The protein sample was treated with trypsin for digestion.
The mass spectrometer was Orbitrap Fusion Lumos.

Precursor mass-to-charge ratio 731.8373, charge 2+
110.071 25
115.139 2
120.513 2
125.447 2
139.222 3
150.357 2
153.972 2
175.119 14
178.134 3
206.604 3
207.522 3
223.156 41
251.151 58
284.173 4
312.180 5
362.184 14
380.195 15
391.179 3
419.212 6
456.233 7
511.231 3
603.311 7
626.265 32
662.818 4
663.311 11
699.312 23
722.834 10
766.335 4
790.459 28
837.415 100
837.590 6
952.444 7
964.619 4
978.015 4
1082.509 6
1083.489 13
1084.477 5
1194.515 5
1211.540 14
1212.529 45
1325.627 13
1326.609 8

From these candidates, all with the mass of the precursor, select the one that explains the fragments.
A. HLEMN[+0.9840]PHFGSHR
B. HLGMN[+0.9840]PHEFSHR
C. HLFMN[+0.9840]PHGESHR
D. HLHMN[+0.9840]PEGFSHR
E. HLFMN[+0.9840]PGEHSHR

Answer: A, HLEMN[+0.9840]PHFGSHR. The counts of b and y ions that match are 13 for A, 6 for B, 6 for C, 7 for D and 6 for E.

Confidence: 0.99
Explained peaks:
110.071: immonium H
175.119: y1
223.156: a2
251.151: b2
312.180: y2
362.184: b3-H2O
380.195: b3
419.212: y7²⁺
456.233: y4
511.231: b4
626.265: b5
663.311: y11²⁺
722.834: p-H2O²⁺
837.415: y7
952.444: y8
1083.489: y9
1194.515: y10-H2O
1212.529: y10